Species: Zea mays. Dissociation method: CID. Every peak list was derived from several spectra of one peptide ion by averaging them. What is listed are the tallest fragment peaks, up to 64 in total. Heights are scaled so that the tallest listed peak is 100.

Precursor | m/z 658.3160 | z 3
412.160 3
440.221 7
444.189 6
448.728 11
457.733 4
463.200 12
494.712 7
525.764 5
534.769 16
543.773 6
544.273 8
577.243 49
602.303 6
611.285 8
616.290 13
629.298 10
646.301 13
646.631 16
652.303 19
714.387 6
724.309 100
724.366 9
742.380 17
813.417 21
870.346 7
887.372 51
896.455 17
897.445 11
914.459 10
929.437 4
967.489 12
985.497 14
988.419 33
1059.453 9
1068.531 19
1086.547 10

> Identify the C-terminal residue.
R, that is, arginine.

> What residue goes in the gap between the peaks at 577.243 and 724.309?
They sit 147.066 apart, and that matches phenylalanine (F) (residue mass 147.068).

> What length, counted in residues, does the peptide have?
Number of residues: 16.

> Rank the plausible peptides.
QYHLSIATATYFNC(+57.02)QR
Confidence in the match: almost certain

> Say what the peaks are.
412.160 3 b(3)-NH3
440.221 7 ?
444.189 6 y(6)²⁺
448.728 11 b(8)-H2O²⁺
457.733 4 b(8)²⁺
463.200 12 y(3)
494.712 7 y(7)²⁺
525.764 5 ?
534.769 16 b(10)-H2O²⁺
543.773 6 b(10)²⁺
544.273 8 b(10)²⁺ 13C
577.243 49 y(4)
602.303 6 ?
611.285 8 b(5)-H2O
616.290 13 ?
629.298 10 b(5)
646.301 13 ?
646.631 16 ?
652.303 19 precursor-H2O³⁺
714.387 6 a(6)
724.309 100 y(5)
724.366 9 b(6)-H2O
742.380 17 b(6)
813.417 21 b(7)
870.346 7 y(6)-NH3
887.372 51 y(6)
896.455 17 b(8)-H2O
897.445 11 b(8)-NH3
914.459 10 b(8)
929.437 4 ?
967.489 12 b(9)-H2O
985.497 14 b(9)
988.419 33 y(7)
1059.453 9 y(8)
1068.531 19 b(10)-H2O
1086.547 10 b(10)

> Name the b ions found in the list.
b5, b6, b7, b8, b9 and b10.